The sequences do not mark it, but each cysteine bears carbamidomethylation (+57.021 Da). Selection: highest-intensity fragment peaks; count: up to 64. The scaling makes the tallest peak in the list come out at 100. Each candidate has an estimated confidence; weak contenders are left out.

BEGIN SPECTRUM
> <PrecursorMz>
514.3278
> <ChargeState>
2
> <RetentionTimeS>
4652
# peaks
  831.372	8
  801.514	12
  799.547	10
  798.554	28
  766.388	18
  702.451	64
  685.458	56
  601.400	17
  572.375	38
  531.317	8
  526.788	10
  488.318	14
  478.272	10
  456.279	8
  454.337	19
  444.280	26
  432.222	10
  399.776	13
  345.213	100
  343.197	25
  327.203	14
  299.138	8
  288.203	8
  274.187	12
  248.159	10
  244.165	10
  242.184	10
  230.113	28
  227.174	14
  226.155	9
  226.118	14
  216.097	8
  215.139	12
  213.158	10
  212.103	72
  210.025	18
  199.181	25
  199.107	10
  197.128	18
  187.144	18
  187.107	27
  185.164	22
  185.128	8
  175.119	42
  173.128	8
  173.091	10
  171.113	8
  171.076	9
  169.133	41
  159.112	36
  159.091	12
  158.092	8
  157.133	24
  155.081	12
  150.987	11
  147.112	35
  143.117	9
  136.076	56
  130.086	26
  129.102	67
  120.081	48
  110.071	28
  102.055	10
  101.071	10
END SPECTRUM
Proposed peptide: [Carbamyl]-SVIIKVPTK
Certainty: strong
Could also be: nothing close
PTMs: carbamylation on the N-terminus
Formula: C47H86N12O13
Calculated mass: 1026.6437 Da
Intensity explained: 39%
Cleavages seen: 7 of 8
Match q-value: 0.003
Precursor neutral mass: 1026.641 Da
Stretches of unproven order: S1-V2
Labelled peaks: y_1-H2O = 129.102; y_1-NH3 = 130.086; y_1 = 147.112; b_2-H2O = 212.103; b_2 = 230.113; y_2 = 248.159; y_3-H2O = 327.203; b_3 = 343.197; y_3 = 345.213; y_7++ = 399.776; y_4 = 444.280; internal VIIK = 454.337; b_4 = 456.279; y_5 = 572.375; y_6 = 685.458

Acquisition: The sample was sourced from Dreissena rostriformis bugensis. Sample conditions: material: digestive gland. The proteins were cleaved with trypsin. Measurements were performed with Q Exactive HF-X as the instrument.